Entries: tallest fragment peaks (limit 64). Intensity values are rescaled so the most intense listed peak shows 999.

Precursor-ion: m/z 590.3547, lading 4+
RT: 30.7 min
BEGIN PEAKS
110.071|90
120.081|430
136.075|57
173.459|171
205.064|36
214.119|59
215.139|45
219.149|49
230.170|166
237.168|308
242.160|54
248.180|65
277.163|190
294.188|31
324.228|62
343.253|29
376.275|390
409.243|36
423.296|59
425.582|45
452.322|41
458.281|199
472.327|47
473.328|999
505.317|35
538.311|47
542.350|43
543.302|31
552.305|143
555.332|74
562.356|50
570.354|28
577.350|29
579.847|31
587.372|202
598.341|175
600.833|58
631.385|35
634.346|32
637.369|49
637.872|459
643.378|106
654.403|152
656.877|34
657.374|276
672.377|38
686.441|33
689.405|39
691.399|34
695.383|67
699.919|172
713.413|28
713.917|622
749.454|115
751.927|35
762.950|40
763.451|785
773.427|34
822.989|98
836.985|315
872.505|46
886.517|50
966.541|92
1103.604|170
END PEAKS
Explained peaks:
y1: 376.275
y2: 473.328
y2++: 237.168
y3: 587.372
y3++: 294.188
y4: 686.441
b1: 343.253
b2: 458.281
b3: 555.332
b4: 654.403
b7: 966.541
b8: 1103.604
b8++: 552.305
b9++: 600.833
b10++: 657.374
b11++: 713.917
b12++: 763.451
b13++: 836.985
b14++: 886.517
b8-H2O++: 543.302
int(VN): 214.119
int(PLL): 324.228
int(PLLV): 423.296
immonium H: 110.071
immonium F: 120.081
tag ion: 230.170
Candidate sequences: {"[TMT6plex]-IDPVPNTHPLLVFVNPK[TMT6plex]": "99%"}
Mods: a TMT 6/10/11-plex tag on the N-terminus and a TMT 6/10/11-plex tag on K17; Elemental formula: C106[13C]8H182N24[15N]2O27; Precursor error: +0.9 ppm; Explained intensity: 68%; Cleavages seen: 14 of 16; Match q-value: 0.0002; Protein's organism: Homo sapiens

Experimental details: The sample analysed here came from Homo sapiens. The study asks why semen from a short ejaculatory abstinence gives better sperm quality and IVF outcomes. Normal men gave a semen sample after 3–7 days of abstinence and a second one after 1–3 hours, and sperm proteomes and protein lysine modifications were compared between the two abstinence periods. Sample details: material: sperm from semen; clinical group: normal. Protease used: trypsin. Instrument: Orbitrap Fusion, HCD.